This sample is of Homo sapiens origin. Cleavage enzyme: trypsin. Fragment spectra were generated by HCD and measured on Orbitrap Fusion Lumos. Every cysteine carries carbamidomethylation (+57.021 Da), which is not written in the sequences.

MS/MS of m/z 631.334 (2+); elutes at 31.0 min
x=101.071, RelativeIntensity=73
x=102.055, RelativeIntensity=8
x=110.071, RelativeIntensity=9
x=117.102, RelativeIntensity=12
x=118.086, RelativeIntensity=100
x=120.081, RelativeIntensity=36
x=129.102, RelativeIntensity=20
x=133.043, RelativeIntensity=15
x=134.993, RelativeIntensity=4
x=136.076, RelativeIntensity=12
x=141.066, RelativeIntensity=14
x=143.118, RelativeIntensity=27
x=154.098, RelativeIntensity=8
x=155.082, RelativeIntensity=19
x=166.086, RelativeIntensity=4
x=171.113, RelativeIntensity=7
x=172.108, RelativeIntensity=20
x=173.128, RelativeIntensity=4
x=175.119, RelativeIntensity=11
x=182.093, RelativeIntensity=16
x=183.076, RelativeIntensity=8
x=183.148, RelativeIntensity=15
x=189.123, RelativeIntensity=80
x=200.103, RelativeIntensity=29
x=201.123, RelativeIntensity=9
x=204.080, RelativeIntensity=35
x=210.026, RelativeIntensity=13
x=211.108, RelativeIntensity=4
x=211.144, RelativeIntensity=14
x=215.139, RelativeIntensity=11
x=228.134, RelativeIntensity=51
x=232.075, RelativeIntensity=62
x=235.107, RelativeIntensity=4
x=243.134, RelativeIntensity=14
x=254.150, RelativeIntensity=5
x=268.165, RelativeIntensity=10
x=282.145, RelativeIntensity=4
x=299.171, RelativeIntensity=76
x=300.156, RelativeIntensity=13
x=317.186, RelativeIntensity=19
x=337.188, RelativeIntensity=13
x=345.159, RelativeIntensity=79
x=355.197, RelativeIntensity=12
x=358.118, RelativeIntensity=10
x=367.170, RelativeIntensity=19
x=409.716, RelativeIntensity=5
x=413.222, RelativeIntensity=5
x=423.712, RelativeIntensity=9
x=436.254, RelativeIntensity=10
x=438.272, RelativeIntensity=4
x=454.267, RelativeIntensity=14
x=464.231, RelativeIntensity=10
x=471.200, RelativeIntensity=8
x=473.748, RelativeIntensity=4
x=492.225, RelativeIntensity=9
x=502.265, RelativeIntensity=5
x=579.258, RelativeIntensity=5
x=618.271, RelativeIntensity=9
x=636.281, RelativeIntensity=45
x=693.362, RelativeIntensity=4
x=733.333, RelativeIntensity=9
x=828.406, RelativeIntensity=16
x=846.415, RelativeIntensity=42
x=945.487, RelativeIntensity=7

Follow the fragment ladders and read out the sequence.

For precursor m/z 631.334 and charge 2+: neutral mass 1260.653 Da.

Reading from the C-terminal end, the y series starts at water plus a proton (19.018):
y1 118.086: +99.068 = V
y2 189.123: +71.037 = A
y3 317.186: +128.063 = Q
Last y ion to MH+: 944.47 = a gap that this step does not resolve

b series | from N-terminus | start H+ (1.007):
b2 232.075: +231.068 = a gap that fits A + C(+57.02) (order open)
b3 345.159: +113.084 = L/I
b4 492.225: +147.066 = F
b5 579.258: +87.033 = S
b6 636.281: +57.023 = G
b7 733.333: +97.052 = P
b8 846.415: +113.082 = L/I
b9 945.487: +99.072 = V
Step from the last b ion to MH+ less water: 298.16 = a gap that this step does not resolve

Result: [231.068]LFSGPLVQAV, incomplete where a mass is shown. Read L as L or I.

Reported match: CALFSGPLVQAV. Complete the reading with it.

- C(cam)A: calculated 231.068, observed 231.068
Whole peptide: calculated 1260.654 Da, measured 1260.653.

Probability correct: 0.99
Matched peaks: 118.09 = y1; 189.12 = y2; 345.16 = b3; 299.17 = y3-H2O; 101.07 = immonium Q; 232.08 = b2; 228.13 = internal-VQ; 636.28 = b6; 846.42 = b8; 120.08 = immonium F; 204.08 = a2; 200.10 = internal-QA; 172.11 = internal-QA-CO; 317.19 = y3; 155.08 = internal-GP; 828.41 = b8-H2O; 133.04 = a1; 183.15 = internal-PL-CO; 211.14 = internal-PL; 300.16 = y3-NH3; 355.20 = internal-SGPL; 464.23 = a4; 268.17 = internal-GPL; 492.23 = b4; 618.27 = b6-H2O; 733.33 = b7; 171.11 = y2-H2O; 945.49 = b9; 579.26 = b5; 438.27 = internal-PLVQ; 235.11 = internal-FS